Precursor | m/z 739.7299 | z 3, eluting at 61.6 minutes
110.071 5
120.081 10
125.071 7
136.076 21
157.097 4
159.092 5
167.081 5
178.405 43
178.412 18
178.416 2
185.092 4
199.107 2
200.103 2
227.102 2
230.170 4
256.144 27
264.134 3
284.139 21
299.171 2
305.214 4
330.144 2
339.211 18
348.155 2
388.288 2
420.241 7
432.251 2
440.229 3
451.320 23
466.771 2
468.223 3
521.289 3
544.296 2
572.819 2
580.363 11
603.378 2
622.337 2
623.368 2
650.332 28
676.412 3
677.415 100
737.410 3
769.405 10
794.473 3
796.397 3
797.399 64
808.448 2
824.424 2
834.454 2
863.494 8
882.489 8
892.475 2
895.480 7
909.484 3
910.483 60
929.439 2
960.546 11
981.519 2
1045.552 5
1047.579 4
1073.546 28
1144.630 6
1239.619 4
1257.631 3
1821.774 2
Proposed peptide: [TMTpro]-DTEFIYPSPWPEK[TMTpro] (prob. 0.99)
Chemical formula: C93[13C]14H155N17[15N]4O29; Explained intensity: 79%; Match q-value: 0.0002; Organism: Homo sapiens; Residues whose order the peaks leave open: none
Explained peaks: 677.415 y3 | 797.399 b4 | 910.483 b5 | 650.332 b3 | 1073.546 b6 | 256.144 PW-CO internal | 451.320 y1 | 284.139 PW internal | 136.076 imm Y | 339.211 y3^2+ | 960.546 y5 | 580.363 y2 | 120.081 imm F | 769.405 a4 | 863.494 y4 | 882.489 a5 | 420.241 b1 | 1144.630 y7 | 1045.552 a6 | 167.081 PS-H2O internal | 159.092 imm W | 157.097 PS-CO internal | 1047.579 y6 | 305.214 tag ion | 1239.619 b8-H2O | 185.092 PS internal | 1257.631 b8 | 521.289 b2 | 468.223 PSPW internal | 622.337 a3 | 348.155 YPS internal | 432.251 y4^2+ | 227.102 PE internal | 330.144 YPS-H2O internal | 199.107 PE-CO internal | 572.819 y7^2+ | 892.475 b5-H2O

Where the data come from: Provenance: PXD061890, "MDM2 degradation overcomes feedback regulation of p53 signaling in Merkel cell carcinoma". The analysed material came from Homo sapiens. Enzymatic digestion was performed using trypsin. For these measurements the instrument was Orbitrap Fusion Lumos and fragmentation was done by HCD.